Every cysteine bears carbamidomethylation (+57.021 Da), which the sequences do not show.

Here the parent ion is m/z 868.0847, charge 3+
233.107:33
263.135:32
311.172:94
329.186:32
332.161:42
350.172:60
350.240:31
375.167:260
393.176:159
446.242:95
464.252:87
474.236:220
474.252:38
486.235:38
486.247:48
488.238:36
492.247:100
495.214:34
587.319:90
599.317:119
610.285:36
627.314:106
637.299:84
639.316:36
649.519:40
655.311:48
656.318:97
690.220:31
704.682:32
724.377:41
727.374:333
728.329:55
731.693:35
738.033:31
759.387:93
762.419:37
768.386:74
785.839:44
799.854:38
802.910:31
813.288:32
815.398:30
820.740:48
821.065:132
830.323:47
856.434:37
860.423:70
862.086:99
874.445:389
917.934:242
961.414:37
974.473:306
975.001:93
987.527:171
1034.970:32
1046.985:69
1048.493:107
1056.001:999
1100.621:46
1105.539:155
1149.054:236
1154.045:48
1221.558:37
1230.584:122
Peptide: AAYSVYLDDSSNSEILFGAIDHSK
Confidence in the match: secure
Error: +3.4 ppm | Bond coverage: 15 of 23 | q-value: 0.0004 | Order not fixed by the main ion series: S11-E14, G18-A19, D21-K24
Assigned peaks: y19++ (1056.001); y8 (874.445); y7 (727.374); y18++ (974.473); b4-H2O (375.167); y17++ (917.934); y21++ (1149.054); b5-H2O (474.236); y9 (987.527); b4 (393.176); y20++ (1105.539); y22++ (1230.584); y5 (599.317); a6 (627.314); b5 (492.247); prec-H2O+++ (862.086); y14++ (759.387); a5 (464.252); b6-H2O (637.299); b7 (768.386); y16++ (860.423); y19-H2O++ (1046.985); internal YSV (350.172); b6 (655.311); y10 (1100.621); internal YSV-H2O (332.161); y4 (486.235); y8-H2O (856.434); y15++ (802.910)

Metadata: The study's record names Pichia kudriavzevii and Pichia kluyveri. The protease used was trypsin. The experiment used timsTOF Pro as its mass spectrometer.